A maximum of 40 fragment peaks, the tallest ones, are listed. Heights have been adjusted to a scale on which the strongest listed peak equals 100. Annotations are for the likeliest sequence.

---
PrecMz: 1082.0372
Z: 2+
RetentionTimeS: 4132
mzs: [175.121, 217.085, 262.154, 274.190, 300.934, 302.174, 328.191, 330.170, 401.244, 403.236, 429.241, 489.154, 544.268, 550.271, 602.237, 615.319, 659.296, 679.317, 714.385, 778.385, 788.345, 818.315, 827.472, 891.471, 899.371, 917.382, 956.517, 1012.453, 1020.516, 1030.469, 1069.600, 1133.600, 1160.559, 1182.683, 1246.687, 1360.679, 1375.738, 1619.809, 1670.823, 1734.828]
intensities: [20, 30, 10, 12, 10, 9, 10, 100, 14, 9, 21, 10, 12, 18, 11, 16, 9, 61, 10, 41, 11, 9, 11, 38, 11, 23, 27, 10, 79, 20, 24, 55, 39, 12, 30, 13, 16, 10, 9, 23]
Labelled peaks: y1 +R = 175.12, y2 +V = 274.19, y3 +E = 403.24, y4 +M(+15.99) = 550.27, y5 +E = 679.32, y6 +V = 778.39, y7 +L = 891.47, y8 +E = 1020.52, y9 +I = 1133.60, y10 +L = 1246.69, y11 +E = 1375.74, y13 +DE = 1619.81, y14 +D = 1734.83, b2 +TD = 217.09, b3 +L = 330.17, b4 +V = 429.24, b5 +D = 544.27, b6 +D = 659.30, b7 +E = 788.35, b8 +E = 917.38, b9 +L = 1030.47, y5-CH4SO = 615.32, y6-CH4SO = 714.39, y7-CH4SO = 827.47, y8-CH4SO = 956.52, y9-CH4SO = 1069.60, y10-CH4SO = 1182.68, y14-CH4SO = 1670.82, b8-H2O = 899.37, b9-H2O = 1012.45, a3 = 302.17, a4 = 401.24, int(DLV) = 328.19, int(DDEE) = 489.15
Proposed peptides:
1. TDLVDDEELIELVEM(+15.99)EVR [almost certain, 99%]
Modifications: oxidation on M15
Precursor error: +13.8 ppm
Neutral mass: 2162.060 Da

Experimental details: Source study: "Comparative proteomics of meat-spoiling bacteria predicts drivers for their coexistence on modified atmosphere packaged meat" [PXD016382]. Conditions of this sample: material: bacterial cells; medium: meat simulation medium; time: exponential growth phase. Proteolysis was carried out with trypsin. Run on Q Exactive HF-X, fragmented with HCD.